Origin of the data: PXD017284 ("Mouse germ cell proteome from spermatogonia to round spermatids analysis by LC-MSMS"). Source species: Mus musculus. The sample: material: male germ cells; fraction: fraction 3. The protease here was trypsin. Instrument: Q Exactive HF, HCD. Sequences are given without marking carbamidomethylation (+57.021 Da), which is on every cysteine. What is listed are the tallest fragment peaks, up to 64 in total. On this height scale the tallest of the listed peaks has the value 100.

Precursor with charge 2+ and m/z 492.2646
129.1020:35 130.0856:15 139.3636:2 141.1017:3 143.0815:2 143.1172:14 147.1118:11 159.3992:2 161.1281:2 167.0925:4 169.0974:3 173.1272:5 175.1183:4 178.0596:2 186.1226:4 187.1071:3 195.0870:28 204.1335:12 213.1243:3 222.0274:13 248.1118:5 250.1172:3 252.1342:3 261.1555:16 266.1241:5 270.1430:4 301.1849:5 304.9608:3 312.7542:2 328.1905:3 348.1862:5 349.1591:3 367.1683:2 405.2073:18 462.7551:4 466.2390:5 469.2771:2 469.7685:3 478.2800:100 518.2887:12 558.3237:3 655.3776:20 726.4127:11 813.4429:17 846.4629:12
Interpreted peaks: 147.1118 (y1 +K); 204.1335 (y2 +G); 261.1555 (y3 +G); 348.1862 (y4 +S); 405.2073 (y5 +G); 518.2887 (y6 +L); 846.4629 (y10); 195.0870 (b2 +HG); 266.1241 (b3 +A); 367.1683 (b4 +T); 466.2390 (b5 +V); 129.1020 (y1-H2O); 130.0856 (y1-NH3); 186.1226 (y2-H2O); 187.1071 (y2-NH3); 248.1118 (b3-H2O); 349.1591 (b4-H2O); 167.0925 (a2)
Best candidate: HGATVLGSGGK 0.99
Chemical formula: C41H70N14O14
Monoisotopic mass: 982.5196 Da
Precursor mass error: -5.0 ppm
Explained intensity: 45%
From protein: HECT-type E3 ubiquitin transferase (Herc1, E9PZP8)
Organism: Mus musculus
Measured neutral mass: 982.515 Da
Order taken from the database: none